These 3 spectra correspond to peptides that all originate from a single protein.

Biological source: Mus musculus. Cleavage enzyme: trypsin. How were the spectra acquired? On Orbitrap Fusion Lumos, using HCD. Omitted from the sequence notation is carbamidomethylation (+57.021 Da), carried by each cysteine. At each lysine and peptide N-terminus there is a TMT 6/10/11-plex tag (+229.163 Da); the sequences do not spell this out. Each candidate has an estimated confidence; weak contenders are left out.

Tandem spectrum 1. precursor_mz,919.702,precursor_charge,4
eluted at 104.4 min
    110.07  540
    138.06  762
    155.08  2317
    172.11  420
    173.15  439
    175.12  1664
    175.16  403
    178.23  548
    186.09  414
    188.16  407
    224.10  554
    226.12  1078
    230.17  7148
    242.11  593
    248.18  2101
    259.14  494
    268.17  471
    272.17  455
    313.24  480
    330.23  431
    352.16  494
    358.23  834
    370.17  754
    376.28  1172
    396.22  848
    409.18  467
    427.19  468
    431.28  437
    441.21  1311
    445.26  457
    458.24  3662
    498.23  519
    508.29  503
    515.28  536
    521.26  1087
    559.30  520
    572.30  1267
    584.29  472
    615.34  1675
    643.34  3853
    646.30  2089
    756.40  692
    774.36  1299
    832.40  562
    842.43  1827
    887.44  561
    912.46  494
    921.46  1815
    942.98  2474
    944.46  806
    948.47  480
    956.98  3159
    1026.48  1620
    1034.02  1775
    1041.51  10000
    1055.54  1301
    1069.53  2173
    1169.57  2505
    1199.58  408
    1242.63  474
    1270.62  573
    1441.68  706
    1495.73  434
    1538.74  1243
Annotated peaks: {"175.12": "y1", "458.24": "y4", "646.30": "y6", "774.36": "y7", "887.44": "y8", "944.46": "y9", "1041.51": "y10", "521.26": "y10++", "1169.57": "y12", "1441.68": "y15", "1538.74": "y16", "515.28": "b3", "572.30": "b4", "643.34": "b5", "1026.48": "b9", "756.40": "b12++", "842.43": "b14++", "921.46": "b16++", "956.98": "b17++", "1034.02": "b19++", "1069.53": "b20++", "441.21": "y4-NH3", "912.46": "b16-H2O++", "948.47": "b17-NH3++", "615.34": "a5", "155.08": "internal PG", "186.09": "internal QG", "224.10": "internal PGS-H2O", "226.12": "internal GAP", "242.11": "internal PGS", "268.17": "internal PGL", "370.17": "internal PGSQ", "396.22": "internal PGLQ", "427.19": "internal PGSQG", "498.23": "internal PGSQGA", "584.29": "internal PGLQGM", "230.17": "intact tag"}
Rank 1: GNNGAPGNDGAKGDTGAPGAPGSQGAPGLQGMPGER (prob. 0.99)

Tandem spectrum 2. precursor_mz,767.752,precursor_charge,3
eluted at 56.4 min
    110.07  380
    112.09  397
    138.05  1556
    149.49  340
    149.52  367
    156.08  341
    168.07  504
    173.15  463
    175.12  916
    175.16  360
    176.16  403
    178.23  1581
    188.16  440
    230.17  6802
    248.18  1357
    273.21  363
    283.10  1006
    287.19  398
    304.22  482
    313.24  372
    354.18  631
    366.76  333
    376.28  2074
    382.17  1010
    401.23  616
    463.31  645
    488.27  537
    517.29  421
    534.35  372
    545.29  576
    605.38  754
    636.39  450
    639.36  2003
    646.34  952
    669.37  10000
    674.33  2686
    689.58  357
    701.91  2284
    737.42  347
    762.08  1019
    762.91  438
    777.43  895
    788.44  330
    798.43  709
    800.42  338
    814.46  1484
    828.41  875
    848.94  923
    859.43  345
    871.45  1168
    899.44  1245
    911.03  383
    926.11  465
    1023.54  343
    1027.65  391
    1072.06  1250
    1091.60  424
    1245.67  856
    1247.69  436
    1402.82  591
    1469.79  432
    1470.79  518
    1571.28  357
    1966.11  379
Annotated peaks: {"376.28": "y1", "605.38": "y4", "777.43": "y6", "1402.82": "y10", "701.91": "y10++", "737.42": "y11++", "814.46": "y13++", "287.19": "b1", "401.23": "b2", "488.27": "b3", "545.29": "b4", "674.33": "b5", "828.41": "b7", "899.44": "b8", "762.91": "b12++", "848.94": "b14++", "517.29": "a4", "646.34": "a5", "871.45": "a8", "762.08": "precursor-NH3+++", "798.43": "internal PGNKGD", "230.17": "intact tag"}
Rank 1: GNSGEPGAPGNKGDTGAK (prob. 0.99)

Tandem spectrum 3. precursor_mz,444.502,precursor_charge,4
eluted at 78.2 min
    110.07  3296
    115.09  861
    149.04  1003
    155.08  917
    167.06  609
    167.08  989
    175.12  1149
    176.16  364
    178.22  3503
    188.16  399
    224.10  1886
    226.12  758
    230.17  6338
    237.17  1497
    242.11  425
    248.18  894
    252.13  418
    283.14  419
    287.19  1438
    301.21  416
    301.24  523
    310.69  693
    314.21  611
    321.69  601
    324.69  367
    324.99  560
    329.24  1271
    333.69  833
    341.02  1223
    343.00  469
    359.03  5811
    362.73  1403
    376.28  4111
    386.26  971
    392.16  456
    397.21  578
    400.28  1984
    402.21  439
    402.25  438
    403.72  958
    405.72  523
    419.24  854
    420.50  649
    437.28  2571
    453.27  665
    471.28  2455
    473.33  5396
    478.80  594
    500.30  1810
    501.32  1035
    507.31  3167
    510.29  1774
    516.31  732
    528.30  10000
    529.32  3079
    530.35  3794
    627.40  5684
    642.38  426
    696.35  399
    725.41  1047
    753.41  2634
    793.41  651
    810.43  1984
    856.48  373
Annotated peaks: {"376.28": "y1", "473.33": "y2", "237.17": "y2++", "530.35": "y3", "627.40": "y4", "314.21": "y4++", "362.73": "y5++", "287.19": "b1", "471.28": "b3", "528.30": "b4", "753.41": "b6", "810.43": "b7", "453.27": "b3-H2O", "510.29": "b4-H2O", "793.41": "b7-NH3", "500.30": "a4", "725.41": "a6", "155.08": "internal GP", "224.10": "internal PSG-H2O", "226.12": "internal PQ", "242.11": "internal PSG", "252.13": "internal GPP", "283.14": "internal GPQ", "230.17": "intact tag"}
Rank 1: GPSGPQGPSGPPGPK (prob. 0.99)

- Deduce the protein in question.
  Collagen alpha-1(I) chain (Col1a1, P11087).

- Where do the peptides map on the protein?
  GPSGPQGPSGPPGPK (405-419), GNSGEPGAPGNKGDTGAK (420-437), GNNGAPGNDGAKGDTGAPGAPGSQGAPGLQGMPGER (687-722).

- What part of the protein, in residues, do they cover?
  69 of 1453 residues; coverage 5%.